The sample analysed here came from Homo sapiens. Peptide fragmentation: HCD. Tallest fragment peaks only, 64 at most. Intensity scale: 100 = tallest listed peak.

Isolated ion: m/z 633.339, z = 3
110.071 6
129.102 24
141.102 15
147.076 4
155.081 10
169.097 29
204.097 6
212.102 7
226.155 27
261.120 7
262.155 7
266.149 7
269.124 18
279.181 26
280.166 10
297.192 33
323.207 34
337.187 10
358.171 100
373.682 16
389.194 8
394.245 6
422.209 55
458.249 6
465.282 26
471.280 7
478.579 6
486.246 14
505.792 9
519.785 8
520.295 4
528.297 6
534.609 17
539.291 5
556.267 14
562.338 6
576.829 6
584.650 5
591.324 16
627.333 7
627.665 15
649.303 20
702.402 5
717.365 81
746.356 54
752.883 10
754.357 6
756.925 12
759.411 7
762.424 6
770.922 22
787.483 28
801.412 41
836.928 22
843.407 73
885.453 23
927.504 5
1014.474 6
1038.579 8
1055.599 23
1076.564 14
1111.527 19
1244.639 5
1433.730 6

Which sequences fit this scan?
1. KPAPAPPKPGNPPPGHPGGQ 0.99

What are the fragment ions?
y4 358.171
y15^2 717.365
y9 843.407
y9^2 422.209
y8 746.356
y17^2 801.412
internal PPK 323.207
b3 297.192
internal PA 169.097
b8 787.483
b2 226.155
b5 465.282
b3-18 279.181
b11 1055.599
y19^2 885.453
b16^2 770.922
y18^2 836.928
y7 649.303
y12 1111.527
internal PGN 269.124
y17^3 534.609
y8^2 373.682
internal PPKPGN 591.324
internal PA-28 141.102
precursor-17^3 627.665
y12^2 556.267
internal PPPGH 486.246
internal PG 155.081
internal PAPA 337.187
y16^2 752.883
b3-17 280.166
b11-17 1038.579
internal PPGH 389.194
b11-17^2 519.785
y3 261.120
internal NP 212.102
precursor-18^3 627.333
internal PAP 266.149
b10^2 471.280
b4 394.245
b6 562.338
b12^2 576.829
y11 1014.474
y15 1433.730
imm H 110.071
b11^2 528.297
y2 204.097
y1 147.076